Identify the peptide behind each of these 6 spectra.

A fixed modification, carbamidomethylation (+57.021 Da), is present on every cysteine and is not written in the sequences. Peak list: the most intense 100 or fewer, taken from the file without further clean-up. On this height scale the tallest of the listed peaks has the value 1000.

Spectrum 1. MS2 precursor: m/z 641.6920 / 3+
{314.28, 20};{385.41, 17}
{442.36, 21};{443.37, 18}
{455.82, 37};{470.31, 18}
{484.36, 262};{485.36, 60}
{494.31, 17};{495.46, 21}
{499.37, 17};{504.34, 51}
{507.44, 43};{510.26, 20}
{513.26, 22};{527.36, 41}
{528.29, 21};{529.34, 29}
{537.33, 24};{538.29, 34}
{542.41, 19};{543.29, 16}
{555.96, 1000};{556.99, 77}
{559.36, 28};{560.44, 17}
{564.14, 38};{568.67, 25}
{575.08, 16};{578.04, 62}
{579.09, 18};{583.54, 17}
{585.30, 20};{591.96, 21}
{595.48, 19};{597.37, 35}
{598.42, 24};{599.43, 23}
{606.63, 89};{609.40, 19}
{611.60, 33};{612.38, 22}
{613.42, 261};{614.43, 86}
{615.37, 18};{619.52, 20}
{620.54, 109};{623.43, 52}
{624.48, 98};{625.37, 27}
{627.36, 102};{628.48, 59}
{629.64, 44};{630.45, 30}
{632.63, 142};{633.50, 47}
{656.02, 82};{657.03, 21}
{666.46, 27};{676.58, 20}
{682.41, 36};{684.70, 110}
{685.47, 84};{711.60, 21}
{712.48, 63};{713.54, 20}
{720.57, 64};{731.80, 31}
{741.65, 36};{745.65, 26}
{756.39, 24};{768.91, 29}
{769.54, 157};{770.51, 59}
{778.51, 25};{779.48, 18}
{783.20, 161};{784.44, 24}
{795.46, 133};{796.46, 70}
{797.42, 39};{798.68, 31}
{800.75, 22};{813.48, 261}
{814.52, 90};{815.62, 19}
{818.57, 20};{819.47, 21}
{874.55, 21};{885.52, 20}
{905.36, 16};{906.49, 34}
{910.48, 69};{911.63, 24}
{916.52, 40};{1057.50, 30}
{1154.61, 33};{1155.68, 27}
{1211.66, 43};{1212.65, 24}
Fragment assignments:
y4 484.36
y5 613.42
y6 712.48
y7 769.54
y8 916.52
y9 2+ 507.44
y10 2+ 555.96
y11 2+ 620.54
y12 2+ 684.70
b4 442.36
b7 813.48
b8 910.48
b8 2+ 455.82
b9 2+ 504.34
b10 1154.61
b11 1211.66
b11 2+ 606.63
b12 2+ 656.02
b5-H2O 537.33
b6-H2O 666.46
b7-H2O 795.46
y4 13C 485.36
y5 13C 614.43
y6 13C 713.54
y7 13C 770.51
b7 13C 814.52
b8 13C 911.63
b10 13C 1155.68
b11 13C 1212.65
Top candidate: LTINIEEPPFGVEPLVR
Posterior probability: 0.99
Mods: none; Calculated mass: 1922.0513 Da; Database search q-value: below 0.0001

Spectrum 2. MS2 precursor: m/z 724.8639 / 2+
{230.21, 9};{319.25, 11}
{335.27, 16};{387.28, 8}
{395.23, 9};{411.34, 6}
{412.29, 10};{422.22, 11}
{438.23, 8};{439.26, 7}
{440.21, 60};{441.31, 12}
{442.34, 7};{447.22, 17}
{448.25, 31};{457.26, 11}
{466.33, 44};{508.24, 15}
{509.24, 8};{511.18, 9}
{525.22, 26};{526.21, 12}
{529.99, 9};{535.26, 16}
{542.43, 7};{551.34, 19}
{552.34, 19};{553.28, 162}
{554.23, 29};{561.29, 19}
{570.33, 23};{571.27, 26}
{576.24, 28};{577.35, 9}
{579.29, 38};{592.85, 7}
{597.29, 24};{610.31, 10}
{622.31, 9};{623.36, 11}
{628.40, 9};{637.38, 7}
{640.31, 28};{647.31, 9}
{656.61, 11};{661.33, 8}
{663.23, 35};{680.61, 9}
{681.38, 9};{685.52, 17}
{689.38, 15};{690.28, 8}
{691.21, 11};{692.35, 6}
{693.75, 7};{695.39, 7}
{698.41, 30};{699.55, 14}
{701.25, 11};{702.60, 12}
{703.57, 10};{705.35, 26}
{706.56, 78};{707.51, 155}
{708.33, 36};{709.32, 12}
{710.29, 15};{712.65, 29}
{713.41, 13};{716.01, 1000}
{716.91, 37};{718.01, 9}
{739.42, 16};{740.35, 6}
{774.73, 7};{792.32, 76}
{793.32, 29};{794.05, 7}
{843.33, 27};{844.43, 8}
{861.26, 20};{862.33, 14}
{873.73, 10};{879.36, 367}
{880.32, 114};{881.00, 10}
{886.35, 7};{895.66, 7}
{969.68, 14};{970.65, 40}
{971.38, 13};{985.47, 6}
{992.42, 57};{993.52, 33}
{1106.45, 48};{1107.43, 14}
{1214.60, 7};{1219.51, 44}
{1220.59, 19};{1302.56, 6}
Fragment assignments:
y5 576.24
y6 705.35
y7 792.32
y8 879.36
y9 992.42
y10 1106.45
y11 1219.51
b5 570.33
y8-H2O 861.26
b5-NH3 553.28
b6-NH3 640.31
precursor-H2O 2+ 716.01
b5-NH3 13C 554.23
y5 13C 577.35
y7 13C 793.32
y8 13C 880.32
y9 13C 993.52
y10 13C 1107.43
y11 13C 1220.59
Top candidate: QTLNISSEEQTAK
Posterior probability: 0.99
Mods: none; Calculated mass: 1447.7155 Da; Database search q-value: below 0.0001; Protein match: F-actin-capping protein subunit alpha (CGI_10007483, K1PLV6); Protein's organism: Magallana gigas

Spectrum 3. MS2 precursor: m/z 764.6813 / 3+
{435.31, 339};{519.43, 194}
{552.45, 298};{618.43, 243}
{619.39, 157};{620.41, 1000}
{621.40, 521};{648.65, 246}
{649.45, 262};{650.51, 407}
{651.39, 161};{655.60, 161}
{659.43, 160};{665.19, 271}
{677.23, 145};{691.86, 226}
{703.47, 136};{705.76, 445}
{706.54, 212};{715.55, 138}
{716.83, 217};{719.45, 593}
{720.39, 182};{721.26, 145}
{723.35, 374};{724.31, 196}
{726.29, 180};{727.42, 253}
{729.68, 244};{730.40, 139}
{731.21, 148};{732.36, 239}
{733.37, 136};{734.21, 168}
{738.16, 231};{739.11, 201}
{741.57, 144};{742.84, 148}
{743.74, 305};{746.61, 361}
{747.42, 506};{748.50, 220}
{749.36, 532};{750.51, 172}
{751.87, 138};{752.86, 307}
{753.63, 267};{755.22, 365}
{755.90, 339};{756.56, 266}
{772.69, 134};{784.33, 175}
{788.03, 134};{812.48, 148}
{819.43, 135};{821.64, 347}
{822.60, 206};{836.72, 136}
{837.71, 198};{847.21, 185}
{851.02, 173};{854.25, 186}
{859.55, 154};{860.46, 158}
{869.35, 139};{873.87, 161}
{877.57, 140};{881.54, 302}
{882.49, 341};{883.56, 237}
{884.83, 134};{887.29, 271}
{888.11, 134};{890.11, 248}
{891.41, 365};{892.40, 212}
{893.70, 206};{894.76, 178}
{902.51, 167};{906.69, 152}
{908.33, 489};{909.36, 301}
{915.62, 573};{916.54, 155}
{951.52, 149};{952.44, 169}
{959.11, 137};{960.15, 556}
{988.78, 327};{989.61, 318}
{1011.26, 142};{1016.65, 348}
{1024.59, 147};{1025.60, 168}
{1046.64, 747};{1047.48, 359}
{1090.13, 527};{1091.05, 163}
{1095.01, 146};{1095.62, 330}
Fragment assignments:
y6 618.43
y7 719.45
y8 882.49
y14 2+ 821.64
y16 2+ 915.62
y18 2+ 1046.64
y19 2+ 1090.13
b7 738.16
b12 2+ 705.76
b15 2+ or y15 2+ 887.29
b17 2+ or y17 2+ 988.78
y7 13C 720.39
y8 13C 883.56
Top candidate: ISDFGMSREEEEYTVSDGLK
Posterior probability: 0.99
Mods: none; Calculated mass: 2291.0264 Da; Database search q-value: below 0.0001

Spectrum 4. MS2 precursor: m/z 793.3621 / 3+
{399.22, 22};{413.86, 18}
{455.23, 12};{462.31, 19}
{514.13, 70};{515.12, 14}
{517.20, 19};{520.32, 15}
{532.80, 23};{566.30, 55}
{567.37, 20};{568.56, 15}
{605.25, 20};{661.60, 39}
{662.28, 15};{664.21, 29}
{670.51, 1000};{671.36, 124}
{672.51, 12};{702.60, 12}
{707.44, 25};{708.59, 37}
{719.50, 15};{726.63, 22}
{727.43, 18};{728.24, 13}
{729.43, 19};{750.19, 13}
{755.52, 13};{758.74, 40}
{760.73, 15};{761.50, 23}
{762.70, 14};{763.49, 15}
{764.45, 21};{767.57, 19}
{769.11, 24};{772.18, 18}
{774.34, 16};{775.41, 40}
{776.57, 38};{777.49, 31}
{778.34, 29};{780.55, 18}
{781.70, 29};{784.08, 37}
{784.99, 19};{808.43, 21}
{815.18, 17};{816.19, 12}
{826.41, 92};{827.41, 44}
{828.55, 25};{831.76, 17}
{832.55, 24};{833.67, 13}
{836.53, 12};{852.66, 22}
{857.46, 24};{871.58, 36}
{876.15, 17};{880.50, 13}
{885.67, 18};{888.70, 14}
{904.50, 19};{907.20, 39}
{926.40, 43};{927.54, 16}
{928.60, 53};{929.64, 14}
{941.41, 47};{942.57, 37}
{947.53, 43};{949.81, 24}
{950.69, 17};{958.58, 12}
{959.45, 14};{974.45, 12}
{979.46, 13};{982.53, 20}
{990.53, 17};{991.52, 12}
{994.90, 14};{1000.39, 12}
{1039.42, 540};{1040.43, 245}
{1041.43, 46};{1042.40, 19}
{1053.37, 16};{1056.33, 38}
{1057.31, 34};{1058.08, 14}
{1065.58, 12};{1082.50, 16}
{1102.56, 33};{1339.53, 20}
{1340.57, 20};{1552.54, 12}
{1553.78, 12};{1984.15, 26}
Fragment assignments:
y4 566.30
y6 826.41
y7 941.41
y8 1056.33
y10 1339.53
y10 2+ 670.51
b9 926.40
b10 1039.42
b19 2+ 1102.56
y6-H2O 808.43
y4 13C 567.37
y6 13C 827.41
b9 13C 927.54
b10 13C 1040.43
y10 13C 1340.57
Top candidate: DSEGLEHSAIPWDDPYPFFR
Posterior probability: 0.99
Mods: none; Calculated mass: 2377.0651 Da; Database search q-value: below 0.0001

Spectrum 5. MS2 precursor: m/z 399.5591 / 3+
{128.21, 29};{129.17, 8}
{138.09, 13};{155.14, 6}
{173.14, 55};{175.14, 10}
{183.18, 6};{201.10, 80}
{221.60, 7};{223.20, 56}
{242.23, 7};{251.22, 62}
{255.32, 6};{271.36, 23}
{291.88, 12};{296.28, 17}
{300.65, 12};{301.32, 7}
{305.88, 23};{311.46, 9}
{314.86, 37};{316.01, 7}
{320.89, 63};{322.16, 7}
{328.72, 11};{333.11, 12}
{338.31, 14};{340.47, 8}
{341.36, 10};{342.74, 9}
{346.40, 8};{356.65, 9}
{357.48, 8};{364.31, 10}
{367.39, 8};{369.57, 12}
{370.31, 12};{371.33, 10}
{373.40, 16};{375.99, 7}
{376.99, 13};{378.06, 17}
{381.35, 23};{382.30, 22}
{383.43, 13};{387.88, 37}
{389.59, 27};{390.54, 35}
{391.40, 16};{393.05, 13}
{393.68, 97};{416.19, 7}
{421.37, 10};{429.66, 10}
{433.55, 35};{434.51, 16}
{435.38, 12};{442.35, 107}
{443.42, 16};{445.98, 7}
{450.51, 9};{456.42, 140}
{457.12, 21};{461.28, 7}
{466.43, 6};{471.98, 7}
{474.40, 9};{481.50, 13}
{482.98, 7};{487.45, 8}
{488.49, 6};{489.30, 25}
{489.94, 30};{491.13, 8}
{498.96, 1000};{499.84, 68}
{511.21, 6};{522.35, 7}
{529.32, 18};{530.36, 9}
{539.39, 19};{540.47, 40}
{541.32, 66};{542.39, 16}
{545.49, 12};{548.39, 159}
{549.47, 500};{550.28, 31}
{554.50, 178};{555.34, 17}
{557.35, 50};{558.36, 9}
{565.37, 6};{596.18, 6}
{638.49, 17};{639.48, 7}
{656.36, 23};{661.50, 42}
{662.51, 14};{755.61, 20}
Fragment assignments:
y5 541.32
y5 2+ 271.36
y6 2+ 320.89
y9 2+ 498.96
y10 2+ 549.47
b2 201.10
b5 557.35
b6 656.36
a2 173.14
b4 or y4 442.35
precursor-H2O 3+ 393.68
y5 13C 542.39
b5 13C 558.36
Top candidate: VTLQDVVTHGK
Posterior probability: 0.99
Mods: none; Calculated mass: 1195.6561 Da; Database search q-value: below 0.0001

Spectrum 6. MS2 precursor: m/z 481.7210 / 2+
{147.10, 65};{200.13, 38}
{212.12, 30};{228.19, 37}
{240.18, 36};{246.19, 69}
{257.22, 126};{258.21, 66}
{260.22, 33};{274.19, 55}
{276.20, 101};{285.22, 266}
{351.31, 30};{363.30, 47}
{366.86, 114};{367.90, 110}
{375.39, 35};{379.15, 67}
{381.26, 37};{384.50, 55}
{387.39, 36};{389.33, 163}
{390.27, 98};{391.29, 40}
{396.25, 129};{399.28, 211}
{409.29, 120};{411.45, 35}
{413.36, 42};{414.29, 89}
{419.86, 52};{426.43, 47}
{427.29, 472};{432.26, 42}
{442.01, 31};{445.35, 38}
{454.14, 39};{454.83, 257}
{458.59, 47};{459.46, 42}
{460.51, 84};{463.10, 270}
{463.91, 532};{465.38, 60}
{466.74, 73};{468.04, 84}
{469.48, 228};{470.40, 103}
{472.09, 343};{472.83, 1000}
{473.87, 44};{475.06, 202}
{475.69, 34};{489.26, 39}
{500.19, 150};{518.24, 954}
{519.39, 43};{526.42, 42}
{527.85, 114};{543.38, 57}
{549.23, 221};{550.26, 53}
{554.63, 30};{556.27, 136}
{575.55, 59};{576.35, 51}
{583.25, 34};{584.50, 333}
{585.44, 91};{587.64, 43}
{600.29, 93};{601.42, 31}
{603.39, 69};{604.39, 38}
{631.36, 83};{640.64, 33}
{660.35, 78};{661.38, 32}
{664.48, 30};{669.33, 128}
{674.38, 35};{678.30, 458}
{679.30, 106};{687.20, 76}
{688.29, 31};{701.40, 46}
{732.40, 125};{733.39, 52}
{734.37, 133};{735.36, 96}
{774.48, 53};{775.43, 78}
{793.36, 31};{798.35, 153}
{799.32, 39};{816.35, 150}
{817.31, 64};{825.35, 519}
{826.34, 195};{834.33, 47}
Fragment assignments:
y1 147.10
y2 276.20
y3 363.30
y4 549.23
y5 678.30
y6 825.35
b2 285.22
b3 414.29
b4 600.29
b5 687.20
b6 816.35
y5-H2O 660.35
b3-H2O 396.25
b5-H2O 669.33
b6-H2O 798.35
a2 257.22
precursor-H2O 2+ 472.83
y4 13C 550.26
b4 13C 601.42
y5-H2O 13C 661.38
y5 13C 679.30
b5 13C 688.29
b6-H2O 13C 799.32
b6 13C 817.31
y6 13C 826.34
Top candidate: HFEWSEK
Posterior probability: 0.99
Mods: none; Calculated mass: 961.4294 Da; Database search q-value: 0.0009

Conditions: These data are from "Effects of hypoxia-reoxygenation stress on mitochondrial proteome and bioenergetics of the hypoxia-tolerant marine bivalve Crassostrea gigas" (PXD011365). Sampled organism(s): Magallana gigas. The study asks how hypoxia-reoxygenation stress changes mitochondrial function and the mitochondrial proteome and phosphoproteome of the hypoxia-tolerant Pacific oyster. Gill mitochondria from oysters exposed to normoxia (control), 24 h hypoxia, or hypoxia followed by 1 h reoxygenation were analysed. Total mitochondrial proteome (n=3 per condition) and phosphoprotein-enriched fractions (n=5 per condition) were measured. Proteolysis was carried out with trypsin. Low-resolution MS/MS; allow 0.5 m/z on fragment masses.